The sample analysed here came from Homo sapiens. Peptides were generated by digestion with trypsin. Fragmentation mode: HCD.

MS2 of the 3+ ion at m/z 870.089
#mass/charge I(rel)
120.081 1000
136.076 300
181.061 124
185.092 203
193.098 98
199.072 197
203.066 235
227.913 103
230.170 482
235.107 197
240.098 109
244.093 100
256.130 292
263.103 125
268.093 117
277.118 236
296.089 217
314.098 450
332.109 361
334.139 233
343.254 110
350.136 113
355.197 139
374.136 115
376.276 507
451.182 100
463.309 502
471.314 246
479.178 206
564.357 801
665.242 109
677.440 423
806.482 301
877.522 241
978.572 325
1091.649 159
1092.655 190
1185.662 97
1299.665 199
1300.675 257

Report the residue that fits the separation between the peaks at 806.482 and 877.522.
That is a gap of 71.040, so it matches alanine (A) (residue mass 71.037).

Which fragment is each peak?
y1 +K(+229.16) 376.276; y2 +S 463.309; y3 +T 564.357; y4 +I 677.440; y5 +E 806.482; y6 +A 877.522; y7 +T 978.572; y8 +L 1091.649; b3 +(+42.01)-SSD 332.109; b4 +F 479.178; b6 +EG 665.242; b2-H2O 199.072; b3-H2O 314.098; a4 451.182; int SD 203.066; int DF-CO 235.107; int QD 244.093; int DF 263.103; int FE 277.118; int FEG 334.139; int SDF 350.136; F immonium 120.081; Y immonium 136.076; whole tag 230.170; y8 iso1 1092.655

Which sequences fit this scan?
- (+42.01)-SSDFEGYEQDFAVLTAEITSK(+229.16), 0.99

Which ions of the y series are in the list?
y1, y2, y3, y4, y5, y6, y7 and y8.